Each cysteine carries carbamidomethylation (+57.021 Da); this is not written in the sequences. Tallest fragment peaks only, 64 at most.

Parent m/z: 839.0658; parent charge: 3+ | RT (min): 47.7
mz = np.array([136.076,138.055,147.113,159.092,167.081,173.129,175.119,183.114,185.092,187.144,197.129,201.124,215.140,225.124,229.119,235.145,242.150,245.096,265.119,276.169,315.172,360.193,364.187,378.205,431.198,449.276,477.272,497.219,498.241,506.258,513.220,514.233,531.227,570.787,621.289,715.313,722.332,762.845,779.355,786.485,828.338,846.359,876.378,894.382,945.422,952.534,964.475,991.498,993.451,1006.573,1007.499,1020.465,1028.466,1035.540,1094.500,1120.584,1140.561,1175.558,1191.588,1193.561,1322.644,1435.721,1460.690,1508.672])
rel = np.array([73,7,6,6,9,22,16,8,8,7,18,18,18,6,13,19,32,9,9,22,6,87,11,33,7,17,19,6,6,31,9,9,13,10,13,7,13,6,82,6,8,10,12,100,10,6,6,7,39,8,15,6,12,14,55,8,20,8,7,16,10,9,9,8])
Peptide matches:
1. ITYVPMTGGAPSM[Oxidation]VTVDGTDTETR (80%)
2. ITYVPM[Oxidation]TGGAPSMVTVDGTDTETR (20%)
The peaks do not settle the modification site.
Protein: Tenascin (Tnc, Q80YX1) | Residues: 1651-1674 | Observed mass: 2514.176 Da
Ions assigned under the best match:
| m/z | ion |
|---|---|
| 136.076 | Y immonium |
| 167.081 | internal PS-H2O |
| 173.129 | internal VT-CO |
| 175.119 | y(1) |
| 183.114 | internal VT-H2O |
| 185.092 | internal PS |
| 187.144 | a(2) |
| 197.129 | b(2)-H2O |
| 201.124 | internal VT |
| 215.140 | b(2) |
| 265.119 | internal TY |
| 276.169 | y(2) |
| 360.193 | b(3)-H2O |
| 364.187 | internal TYV |
| 378.205 | b(3) |
| 431.198 | internal PSM[Oxidation]V |
| 449.276 | a(4) |
| 477.272 | b(4) |
| 497.219 | y(9)^2 |
| 506.258 | y(4) |
| 621.289 | y(5) |
| 722.332 | y(6) |
| 762.845 | y(14)^2 |
| 779.355 | y(7) |
| 876.378 | y(8)-H2O |
| 894.382 | y(8) |
| 991.498 | b(10) |
| 993.451 | y(9) |
| 1094.500 | y(10) |
| 1175.558 | b(12) |
| 1193.561 | y(11) |
| 1460.690 | y(14)-CH4SO |

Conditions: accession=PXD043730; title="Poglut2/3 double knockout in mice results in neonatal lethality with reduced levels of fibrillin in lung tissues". Species sampled: Mus musculus. The protease used was trypsin. Acquisition details: instrument Q Exactive, fragmentation HCD.